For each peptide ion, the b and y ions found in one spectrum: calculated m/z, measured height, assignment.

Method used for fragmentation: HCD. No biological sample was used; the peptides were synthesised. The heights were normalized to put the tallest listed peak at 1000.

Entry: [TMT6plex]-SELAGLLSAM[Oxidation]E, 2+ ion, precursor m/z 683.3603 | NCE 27
148.06 -- 30 = y1
295.10 -- 760 = y2
366.13 -- 190 = y3
446.24 -- 40 = b2
453.16 -- 200 = y4
559.33 -- 50 = b3
566.25 -- 100 = y5
630.37 -- 150 = b4
679.33 -- 20 = y6
687.39 -- 330 = b5
800.47 -- 850 = b6
913.56 -- 1000 = b7
1000.59 -- 530 = b8
1071.62 -- 340 = b9

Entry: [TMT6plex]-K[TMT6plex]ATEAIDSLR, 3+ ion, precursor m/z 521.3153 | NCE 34
175.12 -- 530 = y1
288.20 -- 30 = y2
294.22 -- 130 = b1++
329.74 -- 110 = b2++
375.24 -- 780 = y3
380.26 -- 110 = b3++
444.78 -- 270 = b4++
480.30 -- 320 = b5++
490.26 -- 60 = y4
536.84 -- 160 = b6++
587.43 -- 10 = b1
594.36 -- 1000 = b7++
603.35 -- 30 = y5
637.87 -- 290 = b8++
674.38 -- 90 = y6
694.41 -- 50 = b9++
803.43 -- 30 = y7
904.47 -- 30 = y8
975.51 -- 30 = y9

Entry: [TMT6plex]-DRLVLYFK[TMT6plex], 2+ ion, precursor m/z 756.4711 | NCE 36
345.20 -- 110 = b1
376.28 -- 760 = y1
501.30 -- 210 = b2
523.34 -- 190 = y2
584.38 -- 1000 = y7++
614.38 -- 70 = b3
686.41 -- 200 = y3
713.45 -- 90 = b4
799.49 -- 200 = y4
826.53 -- 50 = b5
898.56 -- 130 = y5
989.60 -- 80 = b6
1011.64 -- 260 = y6
1136.67 -- 120 = b7
1167.75 -- 90 = y7

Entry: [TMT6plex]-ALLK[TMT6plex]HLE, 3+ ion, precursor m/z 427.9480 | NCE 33
148.06 -- 40 = y1
261.14 -- 80 = y2
301.21 -- 20 = b1
398.20 -- 30 = y3
414.29 -- 70 = b2
442.82 -- 1000 = b4++
511.35 -- 580 = b5++
527.38 -- 40 = b3

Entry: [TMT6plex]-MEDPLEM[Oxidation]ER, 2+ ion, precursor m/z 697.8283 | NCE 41
175.12 -- 368 = y1
304.16 -- 95 = y2
361.21 -- 147 = b1
490.25 -- 211 = b2
605.28 -- 1000 = b3
702.33 -- 147 = b4
790.38 -- 32 = y6
815.42 -- 126 = b5
944.46 -- 84 = b6

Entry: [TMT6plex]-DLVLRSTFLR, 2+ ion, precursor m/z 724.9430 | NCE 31
175.12 -- 270 = y1
288.20 -- 20 = y2
345.20 -- 100 = b1
435.27 -- 10 = y3
458.28 -- 20 = b2
496.31 -- 10 = y8++
536.32 -- 20 = y4
552.85 -- 1000 = y9++
557.35 -- 40 = b3
581.35 -- 10 = b8++
623.35 -- 50 = y5
637.89 -- 90 = b9++
670.43 -- 20 = b4
779.45 -- 10 = y6
826.53 -- 30 = b5
892.54 -- 20 = y7
1104.69 -- 50 = y9
1161.68 -- 30 = b8
1274.77 -- 190 = b9

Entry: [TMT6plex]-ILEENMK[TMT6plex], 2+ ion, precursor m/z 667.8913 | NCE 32
343.25 -- 1000 = b1
376.28 -- 460 = y1
456.34 -- 420 = b2
507.32 -- 200 = y2
585.38 -- 390 = b3
621.36 -- 410 = y3
714.42 -- 280 = b4
750.40 -- 350 = y4
828.47 -- 200 = b5
879.44 -- 440 = y5
959.51 -- 150 = b6
992.53 -- 860 = y6

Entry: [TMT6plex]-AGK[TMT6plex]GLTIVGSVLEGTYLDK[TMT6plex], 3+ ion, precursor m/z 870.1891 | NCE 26
376.28 -- 200 = y1
491.30 -- 200 = y2
599.90 -- 400 = b8++
604.39 -- 200 = y3
671.93 -- 200 = b10++
721.46 -- 600 = b11++
767.45 -- 200 = y4
778.00 -- 600 = b12++
842.52 -- 1000 = b13++
921.56 -- 400 = b15++
925.52 -- 400 = y6
1054.56 -- 200 = y7

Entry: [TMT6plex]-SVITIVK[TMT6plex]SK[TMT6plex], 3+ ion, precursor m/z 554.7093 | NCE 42
317.20 -- 1000 = b1
376.28 -- 470 = y1
410.79 -- 150 = y3++
416.27 -- 930 = b2
460.32 -- 210 = y4++
463.31 -- 720 = y2
516.86 -- 160 = y5++
529.35 -- 550 = b3
567.39 -- 340 = y6++
600.41 -- 160 = b7++
623.93 -- 270 = y7++
630.40 -- 560 = b4
643.93 -- 30 = b8++
673.46 -- 130 = y8++
743.49 -- 310 = b5
820.57 -- 200 = y3
842.55 -- 180 = b6
919.63 -- 180 = y4
1032.72 -- 70 = y5
1133.77 -- 140 = y6
1246.85 -- 30 = y7

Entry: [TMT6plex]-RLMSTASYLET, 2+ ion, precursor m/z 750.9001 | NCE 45
120.07 -- 655 = y1
386.27 -- 586 = b1
409.74 -- 552 = b5++
445.26 -- 851 = b6++
488.78 -- 1000 = b7++
499.36 -- 103 = b2
570.31 -- 138 = b8++
630.40 -- 161 = b3
717.43 -- 138 = b4
818.48 -- 379 = b5
889.51 -- 379 = b6
976.54 -- 851 = b7
1139.61 -- 115 = b8